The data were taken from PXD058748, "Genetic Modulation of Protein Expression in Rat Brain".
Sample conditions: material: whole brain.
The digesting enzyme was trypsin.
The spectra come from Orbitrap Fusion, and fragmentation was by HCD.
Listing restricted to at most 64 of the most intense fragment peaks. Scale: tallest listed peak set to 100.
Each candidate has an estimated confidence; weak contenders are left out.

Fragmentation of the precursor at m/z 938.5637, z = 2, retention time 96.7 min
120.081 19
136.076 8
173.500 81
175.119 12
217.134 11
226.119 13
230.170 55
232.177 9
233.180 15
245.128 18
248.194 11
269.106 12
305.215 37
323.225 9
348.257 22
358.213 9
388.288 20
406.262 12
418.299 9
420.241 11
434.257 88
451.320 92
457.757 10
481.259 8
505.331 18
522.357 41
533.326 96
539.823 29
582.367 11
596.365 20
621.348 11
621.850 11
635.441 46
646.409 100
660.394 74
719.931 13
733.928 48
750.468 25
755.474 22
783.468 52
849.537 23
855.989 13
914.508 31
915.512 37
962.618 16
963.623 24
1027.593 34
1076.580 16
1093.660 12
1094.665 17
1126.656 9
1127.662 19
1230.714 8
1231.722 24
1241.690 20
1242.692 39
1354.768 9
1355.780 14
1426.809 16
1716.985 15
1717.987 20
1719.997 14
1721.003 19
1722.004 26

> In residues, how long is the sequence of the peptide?
It contains 11 residues.

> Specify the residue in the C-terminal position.
The residue is lysine (K).

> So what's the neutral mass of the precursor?
1875.113 Da, calculated as (m/z − 1.00728) × 2.

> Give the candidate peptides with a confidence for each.
[TMTpro]-EVLHMLVDLAK[TMTpro]
Conf.: confident, 99%

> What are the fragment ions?
b3 646.409 | b2 533.326 | y1 451.320 | b1 434.257 | b4 783.468 | y3 635.441 | y2 522.357 | whole tag 305.215 | b6 1027.593 | b5 914.508 | y4 750.468 | y5 849.537 | a4 755.474 | b8 1241.690 | a2 505.331 | y6 962.618 | b9 isotope 1355.780 | y7 1093.660 | a1 406.262 | int. HM 269.106 | b8²⁺ isotope 621.850 | b8²⁺ 621.348 | b5²⁺ 457.757 | b9 1354.768 | b7 1126.656 | int. VLHM 481.259 | y8 1230.714

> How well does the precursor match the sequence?
The calculated value is m/z 938.5647, and the resulting error is -1.1 ppm.

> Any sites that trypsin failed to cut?
Count: 0.